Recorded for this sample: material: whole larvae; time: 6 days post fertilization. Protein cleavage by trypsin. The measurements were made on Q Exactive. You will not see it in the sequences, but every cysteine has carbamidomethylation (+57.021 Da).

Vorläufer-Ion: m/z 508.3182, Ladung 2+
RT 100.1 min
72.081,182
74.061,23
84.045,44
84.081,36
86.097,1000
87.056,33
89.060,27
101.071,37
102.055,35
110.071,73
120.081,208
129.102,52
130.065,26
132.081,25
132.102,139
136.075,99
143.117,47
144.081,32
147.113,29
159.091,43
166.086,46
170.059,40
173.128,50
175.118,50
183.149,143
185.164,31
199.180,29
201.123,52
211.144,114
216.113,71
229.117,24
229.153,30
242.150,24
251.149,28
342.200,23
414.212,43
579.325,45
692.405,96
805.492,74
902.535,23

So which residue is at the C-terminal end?
R, that is, arginine.

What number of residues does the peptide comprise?
Number of residues: 8.

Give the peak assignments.
84.045 → immonium Q-NH3
86.097 → immonium L/I
101.071 → immonium Q
136.075 → immonium Y
175.118 → y1
183.149 → a2
211.144 → b2
242.150 → internal LQ
579.325 → y4
692.405 → y5
805.492 → y6
902.535 → y7

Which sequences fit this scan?
LPLLQYLR
Assignment confidence: 99%